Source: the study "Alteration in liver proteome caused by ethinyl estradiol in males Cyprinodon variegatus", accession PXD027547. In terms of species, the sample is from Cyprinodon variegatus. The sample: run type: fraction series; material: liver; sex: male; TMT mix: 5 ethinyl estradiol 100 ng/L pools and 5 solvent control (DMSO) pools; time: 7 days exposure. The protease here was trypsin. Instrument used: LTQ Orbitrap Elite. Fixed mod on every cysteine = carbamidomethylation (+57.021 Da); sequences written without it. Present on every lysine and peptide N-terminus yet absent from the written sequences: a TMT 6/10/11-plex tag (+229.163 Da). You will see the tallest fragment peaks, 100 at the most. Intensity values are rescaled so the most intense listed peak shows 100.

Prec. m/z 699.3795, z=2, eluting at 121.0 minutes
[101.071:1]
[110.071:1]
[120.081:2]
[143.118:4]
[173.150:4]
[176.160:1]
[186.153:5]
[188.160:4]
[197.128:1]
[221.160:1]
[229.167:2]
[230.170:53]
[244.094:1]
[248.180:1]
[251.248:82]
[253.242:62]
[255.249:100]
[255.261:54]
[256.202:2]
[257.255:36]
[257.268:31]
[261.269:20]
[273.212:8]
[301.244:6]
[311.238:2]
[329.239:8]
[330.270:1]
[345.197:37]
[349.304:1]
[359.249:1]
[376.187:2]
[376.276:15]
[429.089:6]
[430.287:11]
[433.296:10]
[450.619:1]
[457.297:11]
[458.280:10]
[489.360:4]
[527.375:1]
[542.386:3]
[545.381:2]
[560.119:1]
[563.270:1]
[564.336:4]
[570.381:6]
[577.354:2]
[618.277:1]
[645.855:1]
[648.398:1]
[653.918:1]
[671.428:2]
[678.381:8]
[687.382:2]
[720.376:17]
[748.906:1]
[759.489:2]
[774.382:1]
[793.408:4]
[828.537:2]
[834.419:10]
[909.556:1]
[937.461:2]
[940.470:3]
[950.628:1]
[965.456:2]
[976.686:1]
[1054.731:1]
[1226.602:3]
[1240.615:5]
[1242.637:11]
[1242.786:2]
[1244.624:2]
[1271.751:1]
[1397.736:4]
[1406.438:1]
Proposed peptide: DIFDNMGK
Match confidence: very high
PTMs: only the fixed ones | Formula: C56[13C]8H102N12[15N]2O18S | Monoisotopic mass: 1396.7426 Da | Share of listed intensity explained: 27% | Backbone bonds with an ion: 7 of 7 | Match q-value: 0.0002
Labelled peaks: 230.170: cleaved tag; 345.197: b1+; 720.376: b4+; 376.276: y1+; 430.287: a2+; 458.280: b2+; 834.419: b5+; 433.296: y2+; 678.381: y4+; 564.336: y3+; 793.408: y5+; 940.470: y6+; 120.081: immonium F; 937.461: a6+; 577.354: a3+; 965.456: b6+; 359.249: y1-NH3+